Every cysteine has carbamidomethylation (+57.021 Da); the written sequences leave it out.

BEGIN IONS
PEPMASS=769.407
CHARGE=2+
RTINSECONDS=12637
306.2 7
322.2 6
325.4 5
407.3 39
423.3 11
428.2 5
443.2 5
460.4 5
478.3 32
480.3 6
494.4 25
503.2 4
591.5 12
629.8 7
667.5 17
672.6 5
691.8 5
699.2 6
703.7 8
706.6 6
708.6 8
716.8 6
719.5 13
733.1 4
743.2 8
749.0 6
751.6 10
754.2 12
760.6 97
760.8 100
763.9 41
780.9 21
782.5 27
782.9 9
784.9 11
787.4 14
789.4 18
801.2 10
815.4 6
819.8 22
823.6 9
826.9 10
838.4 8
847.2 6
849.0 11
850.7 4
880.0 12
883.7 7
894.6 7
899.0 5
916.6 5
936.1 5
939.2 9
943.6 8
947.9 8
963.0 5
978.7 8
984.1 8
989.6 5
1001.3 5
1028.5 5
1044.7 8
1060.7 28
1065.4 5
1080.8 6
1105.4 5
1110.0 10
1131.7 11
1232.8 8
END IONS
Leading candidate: MLEVVM(ox)DLLATMR - very likely, 95%
Chemical formula: C65H116N16O20S3
Calculated mass: 1536.7714 Da
Bond coverage: 5 of 12
Protein: AprA (aprA, A6YCU1)
Residues: 558-570
Organism: Desulfonema limicola
Precursor neutral mass: 1536.799 Da
Order taken from the database: M1-M6, D7-L8, M12-R13
Marked peaks: 306.2 = y2, 407.3 = y3, 460.4 = y4-H2O, 478.3 = y4, 591.5 = y5, 719.5 = b6, 760.8 = prec-H2O^2+, 1060.7 = b9, 1131.7 = b10, 1232.8 = b11

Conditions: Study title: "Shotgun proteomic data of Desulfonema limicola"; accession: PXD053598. The sample under study is from Desulfonema limicola str. Jadebusen. Proteogenomic study of substrate-dependent catabolic and regulatory networks in the sulfate-reducing family Desulfobacteraceae. This dataset covers shotgun proteomes (soluble fraction) of Desulfonema limicola grown anaerobically with different organic substrates, here butyrate and a fatty acid mix, in biological replicates. For digestion, trypsin was used. What were the spectra measured on? Bruker Daltonics amaZon series. Fragment m/z values are accurate only to about 0.5.